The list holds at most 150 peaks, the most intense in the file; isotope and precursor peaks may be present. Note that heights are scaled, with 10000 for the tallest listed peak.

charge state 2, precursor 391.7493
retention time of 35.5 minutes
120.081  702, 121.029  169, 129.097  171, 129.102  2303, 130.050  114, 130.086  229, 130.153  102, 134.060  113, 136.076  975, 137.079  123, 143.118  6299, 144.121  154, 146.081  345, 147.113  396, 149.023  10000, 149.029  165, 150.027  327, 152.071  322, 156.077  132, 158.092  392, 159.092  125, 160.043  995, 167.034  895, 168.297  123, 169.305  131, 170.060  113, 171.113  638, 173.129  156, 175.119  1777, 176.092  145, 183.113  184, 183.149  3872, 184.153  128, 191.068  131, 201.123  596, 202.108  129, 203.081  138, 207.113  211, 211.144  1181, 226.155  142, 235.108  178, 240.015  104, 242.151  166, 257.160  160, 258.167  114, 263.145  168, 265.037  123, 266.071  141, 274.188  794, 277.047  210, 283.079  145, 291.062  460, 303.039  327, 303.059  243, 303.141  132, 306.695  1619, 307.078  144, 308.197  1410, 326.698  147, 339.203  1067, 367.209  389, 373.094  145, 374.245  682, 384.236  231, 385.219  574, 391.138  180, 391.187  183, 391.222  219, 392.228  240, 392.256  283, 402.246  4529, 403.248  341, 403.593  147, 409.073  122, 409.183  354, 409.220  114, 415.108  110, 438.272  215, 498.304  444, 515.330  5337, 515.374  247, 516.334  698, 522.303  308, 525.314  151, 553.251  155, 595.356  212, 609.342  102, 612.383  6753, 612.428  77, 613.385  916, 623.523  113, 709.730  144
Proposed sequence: GLPLQVR
Est. probability: 99%
Modified residues: none
Chemical formula: C35H63N11O9
Error: +3.9 ppm
Backbone bonds with an ion: 5 of 6
Matched peaks: y1 175.119, y2 274.188, y3 402.246, y4 515.330, y4^2+ 258.167, y5 612.383, y5^2+ 306.695, b2 171.113, y1-NH3 158.092, y2-NH3 257.160, y3-H2O 384.236, y3-NH3 385.219, y4-NH3 498.304, y5-NH3 595.356, a2 143.118, internal-LP-CO 183.149, internal-LP 211.144, internal-LQ 242.151, internal-PLQ 339.203, internal-PLQV 438.272, a2 isotope 144.121, internal-LP-CO isotope 184.153, y3 isotope 403.248, y4 isotope 516.334, y5 isotope 613.385

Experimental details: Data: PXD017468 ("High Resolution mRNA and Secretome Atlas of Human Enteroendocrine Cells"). Biological source: Homo sapiens. Conditioned medium collected 24 h after 10 µM forskolin stimulation; 10 kDa filtrate peptides desalted by C18 and SCX STAGE tips; nano-LC on Poroshell C18 (95 min gradient), Orbitrap HF-X, data-dependent top-15 HCD. Proteins were digested with trypsin. Fragmentation type: HCD.